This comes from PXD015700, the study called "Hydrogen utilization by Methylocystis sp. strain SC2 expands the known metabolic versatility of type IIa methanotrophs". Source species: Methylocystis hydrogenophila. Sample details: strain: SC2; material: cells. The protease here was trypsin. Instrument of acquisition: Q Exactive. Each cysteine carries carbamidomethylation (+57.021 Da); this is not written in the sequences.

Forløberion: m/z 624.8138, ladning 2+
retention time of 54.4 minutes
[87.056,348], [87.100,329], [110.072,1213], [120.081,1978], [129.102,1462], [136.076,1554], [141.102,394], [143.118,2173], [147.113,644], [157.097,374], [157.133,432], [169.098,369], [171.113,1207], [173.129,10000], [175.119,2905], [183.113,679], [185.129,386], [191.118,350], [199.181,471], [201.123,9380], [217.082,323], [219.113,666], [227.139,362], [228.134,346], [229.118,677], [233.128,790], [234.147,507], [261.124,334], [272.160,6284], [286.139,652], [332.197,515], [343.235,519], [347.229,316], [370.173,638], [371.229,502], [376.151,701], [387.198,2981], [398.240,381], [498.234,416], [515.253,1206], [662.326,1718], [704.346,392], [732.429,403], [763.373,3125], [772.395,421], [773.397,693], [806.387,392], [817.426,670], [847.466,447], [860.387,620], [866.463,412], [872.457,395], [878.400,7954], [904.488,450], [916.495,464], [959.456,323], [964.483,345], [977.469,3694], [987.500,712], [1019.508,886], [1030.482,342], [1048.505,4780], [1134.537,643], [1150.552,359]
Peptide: SLAVDTFQPDR
Posterior probability: 0.99
Modifications: none | Theoretical neutral mass: 1247.6146 Da | Error: -1.3 ppm | Matched intensity: 75% | Bonds covered: 8 of 10 | Observed mass: 1247.613 Da
Annotated peaks:
* 120.081 = immonium F
* 143.118 = int AV-CO
* 157.133 = int LA-CO
* 171.113 = int AV
* 173.129 = a2
* 175.119 = y1
* 183.113 = b2-H2O
* 185.129 = int LA
* 201.123 = b2
* 217.082 = int DT
* 272.160 = b3
* 286.139 = int AVD
* 343.235 = a4
* 370.173 = y3-NH3
* 371.229 = b4
* 387.198 = y3
* 498.234 = y4-NH3
* 515.253 = y4
* 662.326 = y5
* 763.373 = y6
* 860.387 = y7-H2O
* 878.400 = y7
* 959.456 = y8-H2O
* 977.469 = y8
* 1048.505 = y9